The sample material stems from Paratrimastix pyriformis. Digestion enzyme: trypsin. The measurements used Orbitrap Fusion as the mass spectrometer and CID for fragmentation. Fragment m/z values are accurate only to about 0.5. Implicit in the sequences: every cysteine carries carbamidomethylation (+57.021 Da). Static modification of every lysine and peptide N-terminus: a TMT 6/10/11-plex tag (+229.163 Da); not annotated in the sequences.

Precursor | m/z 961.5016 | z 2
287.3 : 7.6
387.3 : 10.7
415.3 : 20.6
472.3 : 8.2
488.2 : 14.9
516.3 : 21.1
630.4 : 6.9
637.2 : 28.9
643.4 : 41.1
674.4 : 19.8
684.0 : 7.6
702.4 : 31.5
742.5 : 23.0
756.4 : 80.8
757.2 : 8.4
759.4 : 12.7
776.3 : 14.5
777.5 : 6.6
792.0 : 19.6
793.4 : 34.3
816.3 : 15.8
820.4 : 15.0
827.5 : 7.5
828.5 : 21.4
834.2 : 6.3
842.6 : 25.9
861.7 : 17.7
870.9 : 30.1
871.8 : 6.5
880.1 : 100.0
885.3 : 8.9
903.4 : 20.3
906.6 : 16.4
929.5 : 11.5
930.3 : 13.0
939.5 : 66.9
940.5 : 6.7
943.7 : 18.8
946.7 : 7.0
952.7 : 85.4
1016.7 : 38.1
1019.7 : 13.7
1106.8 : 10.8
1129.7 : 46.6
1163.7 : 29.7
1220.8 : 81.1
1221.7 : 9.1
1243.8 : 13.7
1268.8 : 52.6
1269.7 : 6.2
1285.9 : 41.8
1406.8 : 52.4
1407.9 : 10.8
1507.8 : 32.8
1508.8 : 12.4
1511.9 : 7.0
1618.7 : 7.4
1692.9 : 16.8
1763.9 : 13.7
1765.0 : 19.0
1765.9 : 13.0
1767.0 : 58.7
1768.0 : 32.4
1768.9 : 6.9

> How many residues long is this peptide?
It has 16 residues.

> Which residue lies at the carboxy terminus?
Y (tyrosine).

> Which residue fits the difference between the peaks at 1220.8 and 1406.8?
The match is tryptophan (W): gap 186.0, residue mass 186.1.

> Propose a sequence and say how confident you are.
{"GQTWGGSLIRPEATGY": "very high, 99%"}

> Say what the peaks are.
637.2 -> y_6+, 793.4 -> y_7+, 906.6 -> y_8+, 1019.7 -> y_9+, 1106.8 -> y_10+, 1163.7 -> y_11+, 1220.8 -> y_12+, 1406.8 -> y_13+, 1507.8 -> y_14+, 287.3 -> b_1+, 415.3 -> b_2+, 516.3 -> b_3+, 702.4 -> b_4+, 759.4 -> b_5+, 816.3 -> b_6+, 903.4 -> b_7+, 1016.7 -> b_8+, 1129.7 -> b_9+, 1285.9 -> b_10+, 643.4 -> b_10++, 1511.9 -> b_12+, 756.4 -> b_12++, 792.0 -> b_13++, 842.6 -> b_14++, 870.9 -> b_15++, 776.3 -> y_7-NH3+, 1618.7 -> y_15-NH3+, 742.5 -> b_5-NH3+, 885.3 -> b_7-H2O+, 1268.8 -> b_10-NH3+, 387.3 -> a_2+, 488.2 -> a_3+, 674.4 -> a_4+, 952.7 -> precursor-H2O++, 777.5 -> y_7-NH3+ M+1, 1221.7 -> y_12+ M+1, 1269.7 -> b_10-NH3+ M+1, 1407.9 -> y_13+ M+1, 1508.8 -> y_14+ M+1